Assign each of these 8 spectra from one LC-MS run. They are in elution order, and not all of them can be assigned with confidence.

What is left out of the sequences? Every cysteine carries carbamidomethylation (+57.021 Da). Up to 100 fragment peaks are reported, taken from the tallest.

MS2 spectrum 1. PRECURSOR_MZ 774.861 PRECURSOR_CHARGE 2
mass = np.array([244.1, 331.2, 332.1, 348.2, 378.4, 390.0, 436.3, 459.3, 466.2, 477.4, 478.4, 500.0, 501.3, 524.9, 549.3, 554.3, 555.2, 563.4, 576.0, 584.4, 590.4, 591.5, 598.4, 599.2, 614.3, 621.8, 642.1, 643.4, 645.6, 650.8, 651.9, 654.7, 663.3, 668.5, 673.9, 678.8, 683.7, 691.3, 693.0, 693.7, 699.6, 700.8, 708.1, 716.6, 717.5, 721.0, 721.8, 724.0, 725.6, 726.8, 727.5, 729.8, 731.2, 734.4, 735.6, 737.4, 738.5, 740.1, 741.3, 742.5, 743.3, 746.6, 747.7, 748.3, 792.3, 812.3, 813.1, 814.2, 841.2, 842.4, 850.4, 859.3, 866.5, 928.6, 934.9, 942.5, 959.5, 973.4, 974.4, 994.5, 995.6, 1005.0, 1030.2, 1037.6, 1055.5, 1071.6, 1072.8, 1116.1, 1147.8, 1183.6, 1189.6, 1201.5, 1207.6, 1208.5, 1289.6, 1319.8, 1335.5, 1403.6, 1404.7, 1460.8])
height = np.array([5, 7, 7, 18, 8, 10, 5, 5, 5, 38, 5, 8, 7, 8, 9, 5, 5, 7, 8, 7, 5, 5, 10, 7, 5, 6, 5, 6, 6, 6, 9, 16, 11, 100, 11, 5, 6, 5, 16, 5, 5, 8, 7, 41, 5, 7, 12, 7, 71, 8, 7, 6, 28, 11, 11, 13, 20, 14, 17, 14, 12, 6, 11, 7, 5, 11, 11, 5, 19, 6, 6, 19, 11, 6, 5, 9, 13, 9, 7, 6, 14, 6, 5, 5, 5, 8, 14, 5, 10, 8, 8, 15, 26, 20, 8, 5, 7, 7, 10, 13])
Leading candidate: VNKD[-18.0106]DEEFIESNK
Posterior probability: 0.45
Could also be: VNKDD[-18.0106]EEFIESNK [0.40]
Too few site-determining ions to place the modification firmly.
Explained peaks under the best match: [(668.5, "y11²⁺"), (725.6, "y12²⁺"), (716.6, "y12-H2O²⁺"), (477.4, "y4"), (1207.6, "y10"), (1208.5, "y10 isotope"), (348.2, "y3"), (1201.5, "b10"), (995.6, "y8"), (959.5, "b8"), (737.4, "y6"), (812.3, "b7"), (866.5, "y7"), (942.5, "b8-NH3"), (1189.6, "y10-H2O"), (1183.6, "b10-H2O"), (331.2, "y3-NH3"), (554.3, "b5"), (478.4, "y4 isotope"), (459.3, "y4-H2O"), (590.4, "y5"), (1055.5, "b9-NH3")]

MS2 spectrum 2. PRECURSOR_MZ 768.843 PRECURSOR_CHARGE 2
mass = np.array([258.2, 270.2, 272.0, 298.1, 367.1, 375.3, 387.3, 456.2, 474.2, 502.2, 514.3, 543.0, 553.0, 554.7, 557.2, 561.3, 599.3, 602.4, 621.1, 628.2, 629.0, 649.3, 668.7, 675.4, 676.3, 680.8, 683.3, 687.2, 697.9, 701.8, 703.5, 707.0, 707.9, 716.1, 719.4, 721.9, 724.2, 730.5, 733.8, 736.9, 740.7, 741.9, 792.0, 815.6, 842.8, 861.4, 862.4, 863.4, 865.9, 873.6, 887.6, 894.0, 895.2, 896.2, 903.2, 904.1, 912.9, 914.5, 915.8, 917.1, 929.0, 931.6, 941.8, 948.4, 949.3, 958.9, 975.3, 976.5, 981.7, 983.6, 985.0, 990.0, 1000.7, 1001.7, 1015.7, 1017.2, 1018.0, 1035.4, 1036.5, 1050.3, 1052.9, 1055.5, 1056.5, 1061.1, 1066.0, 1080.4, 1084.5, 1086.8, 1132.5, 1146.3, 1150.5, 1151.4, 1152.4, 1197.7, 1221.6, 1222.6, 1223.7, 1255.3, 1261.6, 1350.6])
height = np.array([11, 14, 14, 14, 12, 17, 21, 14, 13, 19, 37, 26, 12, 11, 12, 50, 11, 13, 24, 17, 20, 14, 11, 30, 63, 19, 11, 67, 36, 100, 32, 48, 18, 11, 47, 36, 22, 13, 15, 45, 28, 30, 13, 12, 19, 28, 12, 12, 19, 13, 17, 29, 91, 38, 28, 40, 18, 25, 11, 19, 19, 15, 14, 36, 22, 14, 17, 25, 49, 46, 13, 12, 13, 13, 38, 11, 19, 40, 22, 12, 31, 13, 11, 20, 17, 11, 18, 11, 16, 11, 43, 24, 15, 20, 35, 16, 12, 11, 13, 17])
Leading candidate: VSEADSSNADWVT[+27.9949]K
Posterior probability: 0.90
Explained peaks: [(676.3, "y5 or b7"), (561.3, "y4"), (719.4, "y13²⁺"), (1150.5, "y10"), (1035.4, "y9"), (948.4, "y8"), (1221.6, "y11"), (861.4, "y7"), (976.5, "b10"), (1151.4, "y10 isotope"), (1036.5, "y9 isotope"), (949.3, "y8 isotope"), (387.3, "b4"), (502.2, "b5"), (1350.6, "y12"), (375.3, "y3"), (1222.6, "y11 isotope"), (1132.5, "y10-H2O"), (298.1, "b3-H2O"), (1261.6, "b12"), (474.2, "a5"), (862.4, "y7 isotope"), (258.2, "y2-H2O")]

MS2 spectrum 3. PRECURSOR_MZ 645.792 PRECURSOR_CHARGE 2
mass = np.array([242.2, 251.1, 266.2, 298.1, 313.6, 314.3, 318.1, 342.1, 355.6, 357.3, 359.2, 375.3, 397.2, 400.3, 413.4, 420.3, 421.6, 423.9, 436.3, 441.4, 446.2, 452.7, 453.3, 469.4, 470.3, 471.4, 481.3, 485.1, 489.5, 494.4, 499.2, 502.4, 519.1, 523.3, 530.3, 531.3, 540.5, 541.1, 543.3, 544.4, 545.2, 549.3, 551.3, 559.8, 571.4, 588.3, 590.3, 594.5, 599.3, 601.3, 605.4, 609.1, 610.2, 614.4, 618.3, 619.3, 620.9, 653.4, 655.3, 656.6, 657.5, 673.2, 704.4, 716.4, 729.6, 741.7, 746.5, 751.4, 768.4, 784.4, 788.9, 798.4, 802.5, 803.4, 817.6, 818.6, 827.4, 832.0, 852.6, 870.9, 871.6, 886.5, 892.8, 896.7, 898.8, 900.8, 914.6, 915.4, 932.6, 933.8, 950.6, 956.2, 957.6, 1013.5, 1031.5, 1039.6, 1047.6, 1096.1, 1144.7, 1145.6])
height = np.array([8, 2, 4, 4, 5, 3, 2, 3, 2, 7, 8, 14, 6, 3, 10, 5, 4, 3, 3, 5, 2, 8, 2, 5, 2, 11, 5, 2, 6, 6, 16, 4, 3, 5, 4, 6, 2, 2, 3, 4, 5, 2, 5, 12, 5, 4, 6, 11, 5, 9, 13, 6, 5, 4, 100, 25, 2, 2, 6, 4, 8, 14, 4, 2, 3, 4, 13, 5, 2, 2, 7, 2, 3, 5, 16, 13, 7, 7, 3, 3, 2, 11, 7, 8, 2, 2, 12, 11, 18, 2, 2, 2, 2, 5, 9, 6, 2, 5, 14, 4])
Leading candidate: DGWS[+27.9949]AQPTCIK
Posterior probability: 0.90
Explained peaks: [(618.3, "y5"), (619.3, "y5 isotope"), (932.6, "y8"), (817.6, "y7"), (673.2, "b6"), (1144.7, "b10"), (746.5, "y6"), (559.8, "y9²⁺"), (914.6, "y8-H2O"), (601.3, "y5-NH3"), (1031.5, "b9"), (359.2, "b3"), (655.3, "b6-H2O"), (545.2, "b5"), (420.3, "y3"), (1013.5, "b9-H2O"), (1145.6, "b10 isotope"), (446.2, "a4"), (871.6, "b8"), (933.8, "y8 isotope")]

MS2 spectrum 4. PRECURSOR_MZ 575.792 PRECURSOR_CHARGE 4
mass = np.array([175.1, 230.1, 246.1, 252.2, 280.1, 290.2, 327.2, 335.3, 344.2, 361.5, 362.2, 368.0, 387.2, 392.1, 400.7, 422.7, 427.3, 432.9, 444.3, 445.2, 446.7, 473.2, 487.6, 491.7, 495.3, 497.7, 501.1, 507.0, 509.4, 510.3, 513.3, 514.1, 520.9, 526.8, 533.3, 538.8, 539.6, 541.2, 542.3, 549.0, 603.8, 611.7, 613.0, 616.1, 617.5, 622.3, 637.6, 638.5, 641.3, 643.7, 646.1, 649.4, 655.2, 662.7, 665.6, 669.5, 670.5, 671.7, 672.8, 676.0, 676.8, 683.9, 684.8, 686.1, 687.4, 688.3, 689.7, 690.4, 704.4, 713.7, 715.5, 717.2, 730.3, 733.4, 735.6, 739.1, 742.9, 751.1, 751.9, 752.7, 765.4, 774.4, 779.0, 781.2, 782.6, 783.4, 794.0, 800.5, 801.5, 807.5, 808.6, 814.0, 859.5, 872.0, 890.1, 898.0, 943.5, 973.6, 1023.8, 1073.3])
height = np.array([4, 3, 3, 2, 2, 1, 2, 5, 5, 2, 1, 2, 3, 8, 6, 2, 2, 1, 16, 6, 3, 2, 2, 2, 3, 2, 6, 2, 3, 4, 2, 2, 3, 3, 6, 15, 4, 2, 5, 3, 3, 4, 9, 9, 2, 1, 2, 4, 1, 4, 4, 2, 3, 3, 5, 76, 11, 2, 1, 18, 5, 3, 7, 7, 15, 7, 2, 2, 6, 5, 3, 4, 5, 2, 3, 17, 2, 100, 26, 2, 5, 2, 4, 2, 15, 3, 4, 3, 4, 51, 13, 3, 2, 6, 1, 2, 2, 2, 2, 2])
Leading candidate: KLISVDTEHSNIYLQN[+0.9840]GPDR
Posterior probability: 0.95
Explained peaks: [(751.1, "b13²⁺"), (669.5, "b12²⁺"), (807.5, "b14²⁺"), (444.3, "y4"), (687.4, "y6"), (782.6, "y7-H2O"), (538.8, "y9²⁺ or b14³⁺"), (613.0, "b11²⁺"), (688.3, "y6 isotope"), (445.2, "y4 isotope"), (175.1, "y1"), (800.5, "y7"), (387.2, "y3"), (327.2, "a3"), (973.6, "y17²⁺")]

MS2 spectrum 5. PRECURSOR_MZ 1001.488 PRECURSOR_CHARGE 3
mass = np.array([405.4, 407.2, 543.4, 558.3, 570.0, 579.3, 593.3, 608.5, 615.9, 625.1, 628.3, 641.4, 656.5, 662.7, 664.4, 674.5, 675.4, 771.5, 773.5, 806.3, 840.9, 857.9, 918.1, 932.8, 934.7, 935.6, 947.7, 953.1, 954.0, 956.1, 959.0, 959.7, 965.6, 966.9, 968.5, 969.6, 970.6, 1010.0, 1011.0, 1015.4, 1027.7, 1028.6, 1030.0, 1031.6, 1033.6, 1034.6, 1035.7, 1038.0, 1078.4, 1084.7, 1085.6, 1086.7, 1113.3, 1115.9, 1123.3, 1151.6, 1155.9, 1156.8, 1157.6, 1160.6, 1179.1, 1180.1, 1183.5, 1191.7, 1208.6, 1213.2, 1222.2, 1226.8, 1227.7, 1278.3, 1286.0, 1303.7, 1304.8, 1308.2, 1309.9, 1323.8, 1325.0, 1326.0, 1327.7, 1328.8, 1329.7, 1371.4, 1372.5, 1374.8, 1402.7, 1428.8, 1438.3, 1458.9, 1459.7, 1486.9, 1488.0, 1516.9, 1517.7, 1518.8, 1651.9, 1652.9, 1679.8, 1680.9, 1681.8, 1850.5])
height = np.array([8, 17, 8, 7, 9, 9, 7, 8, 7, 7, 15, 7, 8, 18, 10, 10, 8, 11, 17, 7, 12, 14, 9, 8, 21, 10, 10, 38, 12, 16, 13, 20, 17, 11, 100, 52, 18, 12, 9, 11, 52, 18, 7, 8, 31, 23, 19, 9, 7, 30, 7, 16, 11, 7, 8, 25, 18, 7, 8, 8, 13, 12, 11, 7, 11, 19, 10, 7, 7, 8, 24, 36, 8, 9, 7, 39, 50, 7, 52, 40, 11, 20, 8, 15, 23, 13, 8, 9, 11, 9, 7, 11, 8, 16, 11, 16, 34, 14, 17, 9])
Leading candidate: [+27.9949]-CPFPSRPDNGFVNYPAKPTLYYKDK
Posterior probability: 0.75
Could also be: CPFPS[+27.9949]RPDNGFVNYPAKPTLYYKDK [0.05]
Too few site-determining ions to place the modification firmly.
Explained peaks under the best match: [(968.5, "b8-NH3"), (969.6, "b8-NH3 isotope"), (1027.7, "y8"), (1323.8, "y11"), (1303.7, "b11"), (1679.8, "b14"), (1286.0, "y22²⁺"), (1402.7, "b12"), (1371.4, "b23²⁺"), (662.7, "y11²⁺"), (1028.6, "y8 isotope"), (773.5, "b6"), (1680.9, "b14 isotope"), (1428.8, "b24²⁺"), (1516.9, "b13"), (1486.9, "y12"), (1304.8, "b11 isotope"), (405.4, "a3"), (1488.0, "y12 isotope"), (1226.8, "y10"), (1115.9, "y19²⁺")]

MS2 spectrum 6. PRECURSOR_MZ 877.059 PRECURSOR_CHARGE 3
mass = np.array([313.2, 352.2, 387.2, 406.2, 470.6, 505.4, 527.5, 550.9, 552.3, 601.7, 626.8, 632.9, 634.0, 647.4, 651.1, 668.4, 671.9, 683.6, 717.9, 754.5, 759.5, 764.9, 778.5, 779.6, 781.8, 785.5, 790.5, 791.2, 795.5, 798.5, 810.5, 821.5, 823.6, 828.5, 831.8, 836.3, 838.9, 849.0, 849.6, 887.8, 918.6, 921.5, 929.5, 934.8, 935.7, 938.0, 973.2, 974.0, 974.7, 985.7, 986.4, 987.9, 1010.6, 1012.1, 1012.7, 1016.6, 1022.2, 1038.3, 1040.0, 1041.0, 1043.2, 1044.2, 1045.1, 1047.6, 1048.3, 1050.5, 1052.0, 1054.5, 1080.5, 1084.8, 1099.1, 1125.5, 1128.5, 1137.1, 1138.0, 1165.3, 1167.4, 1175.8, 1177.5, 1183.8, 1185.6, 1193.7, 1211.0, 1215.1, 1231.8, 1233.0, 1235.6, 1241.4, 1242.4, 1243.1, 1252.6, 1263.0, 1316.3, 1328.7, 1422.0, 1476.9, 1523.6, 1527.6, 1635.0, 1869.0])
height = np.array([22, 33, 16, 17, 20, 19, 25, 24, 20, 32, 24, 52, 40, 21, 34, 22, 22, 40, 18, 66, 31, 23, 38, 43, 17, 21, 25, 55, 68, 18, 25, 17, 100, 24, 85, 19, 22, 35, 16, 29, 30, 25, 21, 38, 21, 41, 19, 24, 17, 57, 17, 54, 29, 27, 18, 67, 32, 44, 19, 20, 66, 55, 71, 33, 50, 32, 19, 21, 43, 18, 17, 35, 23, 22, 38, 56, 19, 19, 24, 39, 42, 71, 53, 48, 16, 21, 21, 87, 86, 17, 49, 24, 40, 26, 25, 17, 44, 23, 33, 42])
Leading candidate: SLGECCDVEDSTTCFNAK[+27.9949]GPLLK
Posterior probability: 0.85
Explained peaks: [(754.5, "y7"), (1165.3, "b10"), (1252.6, "b11"), (1215.1, "y21²⁺"), (1080.5, "b19²⁺"), (1185.6, "b21²⁺"), (683.6, "y6"), (1050.5, "b9"), (527.5, "y5"), (790.5, "y14²⁺"), (810.5, "y21³⁺"), (921.5, "b8"), (974.0, "b17²⁺"), (626.8, "b11²⁺"), (668.4, "b12-H2O²⁺"), (1233.0, "b22-H2O²⁺"), (929.5, "b16-H2O²⁺"), (470.6, "y4"), (1052.0, "b18²⁺"), (1175.8, "y10"), (387.2, "b4")]

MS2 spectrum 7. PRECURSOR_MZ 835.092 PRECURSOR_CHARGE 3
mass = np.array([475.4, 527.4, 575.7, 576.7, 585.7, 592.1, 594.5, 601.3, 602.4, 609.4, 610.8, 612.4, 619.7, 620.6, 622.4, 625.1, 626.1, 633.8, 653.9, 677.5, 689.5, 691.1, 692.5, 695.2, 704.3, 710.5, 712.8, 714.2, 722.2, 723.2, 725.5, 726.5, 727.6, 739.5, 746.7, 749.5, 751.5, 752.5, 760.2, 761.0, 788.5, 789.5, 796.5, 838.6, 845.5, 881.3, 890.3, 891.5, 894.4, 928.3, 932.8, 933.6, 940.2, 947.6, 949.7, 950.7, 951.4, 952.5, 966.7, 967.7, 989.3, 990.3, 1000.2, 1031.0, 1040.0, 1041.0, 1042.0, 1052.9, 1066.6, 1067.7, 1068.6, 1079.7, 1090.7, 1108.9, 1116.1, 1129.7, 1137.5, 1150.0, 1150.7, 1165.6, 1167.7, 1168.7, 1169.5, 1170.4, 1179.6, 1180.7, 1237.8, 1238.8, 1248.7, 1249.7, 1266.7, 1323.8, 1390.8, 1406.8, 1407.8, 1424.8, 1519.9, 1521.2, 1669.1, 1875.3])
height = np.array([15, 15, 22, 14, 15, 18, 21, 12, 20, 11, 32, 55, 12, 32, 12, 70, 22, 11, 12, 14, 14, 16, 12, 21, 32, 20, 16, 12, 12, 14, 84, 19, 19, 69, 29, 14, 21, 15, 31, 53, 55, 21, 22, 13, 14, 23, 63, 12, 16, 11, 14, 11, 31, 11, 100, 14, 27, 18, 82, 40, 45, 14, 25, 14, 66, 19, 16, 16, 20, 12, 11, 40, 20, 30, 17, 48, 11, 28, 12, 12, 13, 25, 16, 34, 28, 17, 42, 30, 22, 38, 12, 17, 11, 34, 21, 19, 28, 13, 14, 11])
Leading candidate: [+27.9949]-LFHTNFYDTVGTIQLINDHVK
Posterior probability: 0.55
Could also be: LFHT[+27.9949]NFYDTVGTIQLINDHVK [0.05]
Too few site-determining ions to place the modification firmly.
Explained peaks under the best match: [(949.7, "y8-NH3"), (725.5, "y6"), (966.7, "y8"), (625.1, "b10-H2O²⁺"), (739.5, "y19³⁺"), (1040.0, "y18²⁺"), (890.3, "b15²⁺"), (788.5, "b6"), (612.4, "y5"), (1129.7, "b19²⁺"), (989.3, "y17²⁺"), (1237.8, "y11"), (1079.7, "y9"), (967.7, "y8 isotope"), (1170.4, "b20-H2O²⁺"), (1238.8, "y11 isotope"), (1519.9, "b13-H2O"), (951.4, "b7"), (1248.7, "b10-H2O"), (789.5, "b6 isotope"), (1066.6, "b8"), (726.5, "y6 isotope"), (1424.8, "b12"), (952.5, "b7 isotope"), (1323.8, "b11"), (527.4, "b4"), (950.7, "y8-NH3 isotope"), (838.6, "y7"), (1167.7, "b9"), (1266.7, "b10"), (619.7, "y11²⁺"), (1067.7, "b8 isotope")]

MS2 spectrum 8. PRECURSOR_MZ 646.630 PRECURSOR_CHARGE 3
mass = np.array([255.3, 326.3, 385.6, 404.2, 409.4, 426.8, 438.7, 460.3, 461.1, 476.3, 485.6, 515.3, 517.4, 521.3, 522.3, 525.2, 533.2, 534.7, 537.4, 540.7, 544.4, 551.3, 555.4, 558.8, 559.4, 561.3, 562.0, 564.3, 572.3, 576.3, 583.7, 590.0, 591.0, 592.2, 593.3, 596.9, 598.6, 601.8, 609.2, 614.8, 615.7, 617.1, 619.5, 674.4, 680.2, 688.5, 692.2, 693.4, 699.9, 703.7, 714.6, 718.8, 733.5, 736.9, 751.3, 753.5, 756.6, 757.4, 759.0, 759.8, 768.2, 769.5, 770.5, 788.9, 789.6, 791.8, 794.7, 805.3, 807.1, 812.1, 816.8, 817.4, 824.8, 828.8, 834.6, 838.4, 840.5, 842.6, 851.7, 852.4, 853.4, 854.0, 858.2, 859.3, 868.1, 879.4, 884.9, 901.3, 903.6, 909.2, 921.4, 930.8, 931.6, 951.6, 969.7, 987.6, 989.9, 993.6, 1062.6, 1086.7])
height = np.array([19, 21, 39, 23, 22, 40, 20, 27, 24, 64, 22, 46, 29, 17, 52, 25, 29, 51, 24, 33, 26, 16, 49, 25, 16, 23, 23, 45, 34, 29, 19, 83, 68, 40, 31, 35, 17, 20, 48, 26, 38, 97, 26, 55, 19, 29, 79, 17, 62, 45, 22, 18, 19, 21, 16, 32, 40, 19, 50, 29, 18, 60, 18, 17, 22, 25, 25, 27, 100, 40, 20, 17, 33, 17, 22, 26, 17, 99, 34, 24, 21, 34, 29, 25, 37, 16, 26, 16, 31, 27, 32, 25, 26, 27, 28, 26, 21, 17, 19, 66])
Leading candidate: [+27.9949]-LLATLCSAEVCQCAEGK
Posterior probability: 0.85
Explained peaks: [(807.1, "y14²⁺"), (842.6, "y15²⁺"), (692.2, "y6"), (476.3, "y8²⁺"), (699.9, "y12²⁺"), (564.3, "y5"), (756.6, "y13²⁺"), (868.1, "b15²⁺"), (540.7, "y9²⁺"), (576.3, "y10²⁺"), (404.2, "y4")]

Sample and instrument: Sample species: Homo sapiens. Experimental condition: material: blood plasma, immunodepleted of 14 abundant proteins. The digestion used trypsin. Spectra from LTQ Orbitrap Elite, fragmentation method CID. The fragment scans are low resolution (about ±0.5 m/z).